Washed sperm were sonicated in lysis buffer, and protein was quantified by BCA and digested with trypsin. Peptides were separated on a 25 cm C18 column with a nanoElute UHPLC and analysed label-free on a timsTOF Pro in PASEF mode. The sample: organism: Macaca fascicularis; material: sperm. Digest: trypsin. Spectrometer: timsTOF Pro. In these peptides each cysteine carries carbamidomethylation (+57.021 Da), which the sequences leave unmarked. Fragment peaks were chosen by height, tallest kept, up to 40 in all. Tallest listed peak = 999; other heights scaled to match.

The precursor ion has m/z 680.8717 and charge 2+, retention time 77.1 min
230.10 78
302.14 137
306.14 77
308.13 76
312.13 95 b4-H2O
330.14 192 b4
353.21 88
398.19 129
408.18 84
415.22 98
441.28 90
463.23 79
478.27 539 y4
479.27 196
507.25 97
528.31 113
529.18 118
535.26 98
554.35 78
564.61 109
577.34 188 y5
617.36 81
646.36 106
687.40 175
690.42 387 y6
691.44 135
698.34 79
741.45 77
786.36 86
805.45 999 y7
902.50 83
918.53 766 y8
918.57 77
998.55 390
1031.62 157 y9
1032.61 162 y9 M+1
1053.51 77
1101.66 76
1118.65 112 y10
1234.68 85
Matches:
#1 GANSLLDLVVFGR [secure]
Mods: none
Precursor error: -16.3 ppm
Explained intensity: 52%
Backbone bonds with an ion: 7 of 12
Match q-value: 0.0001
Order not fixed by the main ion series: G1-N3, V10-R13